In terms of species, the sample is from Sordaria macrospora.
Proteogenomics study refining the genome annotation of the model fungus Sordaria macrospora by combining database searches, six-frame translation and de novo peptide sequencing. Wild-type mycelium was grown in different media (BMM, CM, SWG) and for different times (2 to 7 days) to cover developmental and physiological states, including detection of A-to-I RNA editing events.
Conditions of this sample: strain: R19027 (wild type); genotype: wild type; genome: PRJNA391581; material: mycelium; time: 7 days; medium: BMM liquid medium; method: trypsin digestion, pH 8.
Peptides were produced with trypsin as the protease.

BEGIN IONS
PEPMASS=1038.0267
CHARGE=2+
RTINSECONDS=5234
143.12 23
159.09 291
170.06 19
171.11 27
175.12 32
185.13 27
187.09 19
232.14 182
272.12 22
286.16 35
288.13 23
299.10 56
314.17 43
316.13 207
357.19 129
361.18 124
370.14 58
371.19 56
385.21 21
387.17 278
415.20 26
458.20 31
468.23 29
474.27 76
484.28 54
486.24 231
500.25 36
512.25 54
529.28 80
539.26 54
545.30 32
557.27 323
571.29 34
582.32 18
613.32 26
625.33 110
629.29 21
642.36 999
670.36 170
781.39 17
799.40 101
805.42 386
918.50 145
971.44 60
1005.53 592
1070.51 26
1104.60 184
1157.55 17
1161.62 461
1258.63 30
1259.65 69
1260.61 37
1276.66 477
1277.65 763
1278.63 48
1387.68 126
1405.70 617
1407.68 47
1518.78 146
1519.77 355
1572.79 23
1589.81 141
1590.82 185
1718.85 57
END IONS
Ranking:
* AVWEALEN[+0.9840]GVSLYPALEGR 99%
PTMs: deamidation on N8
Precursor mass error: +0.8 ppm
Share of listed intensity explained: 81%
Backbone bonds with an ion: 17 of 18
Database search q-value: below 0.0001
From protein: 5'-nucleotidase (SMACR_07294, A0A8S8ZNS7)
Residues: 412-430
Precursor neutral mass: 2074.039 Da
Stretches of unproven order: A1-V2
Peak assignments:
y6 642.36
y13 1405.70
y9 1005.53
y12 1276.66
y11 1161.62
y7 805.42
b5 557.27
imm(W) 159.09
int WEA 387.17
b4 486.24
int WE 316.13
y15 iso1 1590.82
y10 1104.60
y2 232.14
b6 670.36
y14 1518.78
y8 918.50
y15 1589.81
b3 357.19
y13-H2O 1387.68
y3 361.18
y6-NH3 625.33
b7 799.40
a5 529.28
y4 474.27
b9 971.44
y16 1718.85
int ALEG 371.19
b5-H2O 539.26
int EAL 314.17
int WEAL 500.25
int VW 286.16
y5 545.30
y1 175.12
b4-H2O 468.23
b2 171.11
int AL 185.13
b10 1070.51
int VWE 415.20
a2 143.12
int WE-CO 288.13
y15-NH3 1572.79
int N[+0.9840]GV 272.12
b7-H2O 781.39
b11 1157.55